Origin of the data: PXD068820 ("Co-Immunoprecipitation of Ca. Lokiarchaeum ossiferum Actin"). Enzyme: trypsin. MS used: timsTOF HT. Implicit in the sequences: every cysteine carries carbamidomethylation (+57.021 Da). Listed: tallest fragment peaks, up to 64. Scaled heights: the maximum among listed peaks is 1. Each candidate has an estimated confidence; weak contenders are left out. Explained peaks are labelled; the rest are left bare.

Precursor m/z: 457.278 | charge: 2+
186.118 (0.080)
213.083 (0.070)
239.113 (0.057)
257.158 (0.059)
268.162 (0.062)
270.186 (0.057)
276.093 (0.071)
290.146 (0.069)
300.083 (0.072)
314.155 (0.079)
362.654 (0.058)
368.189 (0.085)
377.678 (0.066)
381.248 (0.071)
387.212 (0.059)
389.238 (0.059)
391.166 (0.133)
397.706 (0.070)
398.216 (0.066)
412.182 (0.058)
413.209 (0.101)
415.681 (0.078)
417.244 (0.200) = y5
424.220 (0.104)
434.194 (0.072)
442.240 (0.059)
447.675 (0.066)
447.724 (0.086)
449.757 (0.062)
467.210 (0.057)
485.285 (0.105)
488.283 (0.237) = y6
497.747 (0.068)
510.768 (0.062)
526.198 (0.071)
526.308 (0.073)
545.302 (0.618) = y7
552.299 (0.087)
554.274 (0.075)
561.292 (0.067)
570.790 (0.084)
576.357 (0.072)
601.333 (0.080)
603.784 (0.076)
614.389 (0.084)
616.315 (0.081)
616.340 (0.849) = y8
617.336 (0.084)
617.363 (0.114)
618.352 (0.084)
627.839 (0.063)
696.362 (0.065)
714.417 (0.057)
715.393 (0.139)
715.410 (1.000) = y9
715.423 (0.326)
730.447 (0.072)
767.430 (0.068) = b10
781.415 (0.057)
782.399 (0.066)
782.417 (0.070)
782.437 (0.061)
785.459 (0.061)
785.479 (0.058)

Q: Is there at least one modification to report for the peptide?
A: No, none to report.

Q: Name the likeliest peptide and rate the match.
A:
* VVVAGAGGVGK (very strong)

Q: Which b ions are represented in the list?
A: b10.